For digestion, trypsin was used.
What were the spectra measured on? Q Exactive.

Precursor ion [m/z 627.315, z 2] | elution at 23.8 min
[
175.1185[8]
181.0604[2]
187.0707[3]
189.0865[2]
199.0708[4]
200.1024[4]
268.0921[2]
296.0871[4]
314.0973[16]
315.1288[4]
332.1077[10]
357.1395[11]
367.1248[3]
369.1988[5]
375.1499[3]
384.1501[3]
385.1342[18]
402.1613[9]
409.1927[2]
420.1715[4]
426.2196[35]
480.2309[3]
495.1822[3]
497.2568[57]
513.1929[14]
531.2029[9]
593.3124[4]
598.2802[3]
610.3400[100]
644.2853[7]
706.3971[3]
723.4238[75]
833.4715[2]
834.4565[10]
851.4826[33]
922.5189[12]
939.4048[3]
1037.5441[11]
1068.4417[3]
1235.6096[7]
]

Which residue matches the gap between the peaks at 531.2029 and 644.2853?
With a residue mass of 113.0841, leucine or isoleucine (L/I) matches the gap of 113.0824.

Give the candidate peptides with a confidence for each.
ESDAQILAGGHR [0.99]

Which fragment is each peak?
175.1185,y1
369.1988,y3
426.2196,y4
497.2568,y5
610.3400,y6
723.4238,y7
851.4826,y8
922.5189,y9
1037.5441,y10
332.1077,b3
531.2029,b5
644.2853,b6
409.1927,y4-17
480.2309,y5-17
593.3124,y6-17
706.3971,y7-17
834.4565,y8-17
199.0708,b2-18
314.0973,b3-18
385.1342,b4-18
513.1929,b5-18
189.0865,a2
187.0707,internal DA
200.1024,internal AQ
315.1288,internal DAQ
402.1613,internal SDAQ

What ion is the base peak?
The peak at m/z 610.3400 is assigned to y6, which represents the last 6 residues (LAGGHR), charge 1+.

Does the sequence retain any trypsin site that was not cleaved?
Zero.

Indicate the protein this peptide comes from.
Putative aldehyde dehydrogenase AldA (aldA, Q99X54), residues 350 to 361.